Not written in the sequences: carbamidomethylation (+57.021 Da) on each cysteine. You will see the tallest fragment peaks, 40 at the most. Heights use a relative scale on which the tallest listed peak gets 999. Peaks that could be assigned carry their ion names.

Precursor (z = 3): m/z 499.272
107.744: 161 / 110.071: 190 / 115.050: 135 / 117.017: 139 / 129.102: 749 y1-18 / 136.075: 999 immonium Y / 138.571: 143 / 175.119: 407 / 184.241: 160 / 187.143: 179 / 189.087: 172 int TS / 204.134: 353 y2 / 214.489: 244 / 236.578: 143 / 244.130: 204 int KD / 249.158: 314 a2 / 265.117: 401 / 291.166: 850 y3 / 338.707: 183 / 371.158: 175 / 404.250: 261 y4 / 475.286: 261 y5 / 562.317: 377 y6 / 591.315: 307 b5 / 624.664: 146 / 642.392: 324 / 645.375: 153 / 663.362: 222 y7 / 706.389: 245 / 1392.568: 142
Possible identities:
1. LYKDAIETSAISGK (confidence 0.99)
Backbone bonds with an ion: 7 of 13; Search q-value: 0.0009; Protein match: Clathrin heavy chain (ASPBRDRAFT_75887, A0A1L9UI58); Location: 1538-1551; Taxon: Aspergillus brasiliensis; Precursor neutral mass: 1494.794 Da

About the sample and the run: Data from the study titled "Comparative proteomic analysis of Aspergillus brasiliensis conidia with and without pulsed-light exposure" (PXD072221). Species: Aspergillus brasiliensis CBS 101740. Sample details: strain: CBS 101740; material: conidia; treatment: untreated control; dose: 0 J/cm2. Digested with trypsin. Mass spectrometer used: Q Exactive HF.